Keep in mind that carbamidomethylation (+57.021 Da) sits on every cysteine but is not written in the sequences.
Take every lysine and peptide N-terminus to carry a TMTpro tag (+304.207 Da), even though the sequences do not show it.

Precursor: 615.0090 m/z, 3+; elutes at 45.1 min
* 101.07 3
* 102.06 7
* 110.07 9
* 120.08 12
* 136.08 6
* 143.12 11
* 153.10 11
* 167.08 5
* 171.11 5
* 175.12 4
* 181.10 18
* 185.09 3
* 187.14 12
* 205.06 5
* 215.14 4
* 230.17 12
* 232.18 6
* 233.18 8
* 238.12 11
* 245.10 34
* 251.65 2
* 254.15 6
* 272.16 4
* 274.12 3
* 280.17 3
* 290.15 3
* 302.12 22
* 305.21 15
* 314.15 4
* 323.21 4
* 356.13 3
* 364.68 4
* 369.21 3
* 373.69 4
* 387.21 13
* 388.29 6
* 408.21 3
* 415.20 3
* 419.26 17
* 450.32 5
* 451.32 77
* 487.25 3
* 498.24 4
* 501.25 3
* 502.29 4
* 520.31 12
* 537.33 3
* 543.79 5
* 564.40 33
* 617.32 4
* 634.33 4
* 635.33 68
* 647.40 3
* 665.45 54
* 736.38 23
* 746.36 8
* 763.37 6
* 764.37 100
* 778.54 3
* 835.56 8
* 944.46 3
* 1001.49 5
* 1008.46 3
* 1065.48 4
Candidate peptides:
  NTDEPM[+15.9949]GITLK (prob. 99%)
Intensity explained: 74%; Bonds covered: 9 of 10; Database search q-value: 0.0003; From protein: Peripheral plasma membrane protein CASK (CASK, O14936); Location: 496-506; Organism: Homo sapiens; Residues whose order the peaks leave open: P5-M6
Peaks accounted for:
* 101.07 3 = ?
* 102.06 7 = imm E
* 110.07 9 = ?
* 120.08 12 = ?
* 136.08 6 = ?
* 143.12 11 = GI-CO internal
* 153.10 11 = ?
* 167.08 5 = ?
* 171.11 5 = GI internal
* 175.12 4 = ?
* 181.10 18 = ?
* 185.09 3 = ?
* 187.14 12 = IT-CO internal
* 205.06 5 = M[+15.9949]G internal
* 215.14 4 = IT internal
* 230.17 12 = ?
* 232.18 6 = ?
* 233.18 8 = ?
* 238.12 11 = ?
* 245.10 34 = PM[+15.9949] internal
* 251.65 2 = ?
* 254.15 6 = GIT-H2O internal
* 272.16 4 = GIT internal
* 274.12 3 = ?
* 280.17 3 = ?
* 290.15 3 = ?
* 302.12 22 = PM[+15.9949]G internal
* 305.21 15 = whole tag
* 314.15 4 = ?
* 323.21 4 = ?
* 356.13 3 = ?
* 364.68 4 = ?
* 369.21 3 = ?
* 373.69 4 = ?
* 387.21 13 = ?
* 388.29 6 = ?
* 408.21 3 = ?
* 415.20 3 = PM[+15.9949]GI internal
* 419.26 17 = b1
* 450.32 5 = ?
* 451.32 77 = y1
* 487.25 3 = ?
* 498.24 4 = ?
* 501.25 3 = ?
* 502.29 4 = b2-H2O
* 520.31 12 = b2
* 537.33 3 = ?
* 543.79 5 = ?
* 564.40 33 = y2
* 617.32 4 = b3-H2O
* 634.33 4 = ?
* 635.33 68 = b3
* 647.40 3 = ?
* 665.45 54 = y3
* 736.38 23 = a4
* 746.36 8 = b4-H2O
* 763.37 6 = ?
* 764.37 100 = b4
* 778.54 3 = y4
* 835.56 8 = y5
* 944.46 3 = b6-CH4SO
* 1001.49 5 = b7-CH4SO
* 1008.46 3 = b6
* 1065.48 4 = b7

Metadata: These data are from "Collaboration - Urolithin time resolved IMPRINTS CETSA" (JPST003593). Sample from Homo sapiens. Time-resolved IMPRINTS-CETSA was used to profile changes in protein thermal stability and abundance in HEK293 cells treated with urolithin. Cells from three biological replicates treated with DMSO or urolithin for 30 min, 2 h, 6 h and 12 h were heated and multiplexed with TMT16 labels, and each multiplex was fractionated before LC-MS. The proteins underwent trypsin digestion. Fragmentation by HCD; spectra measured on Q Exactive.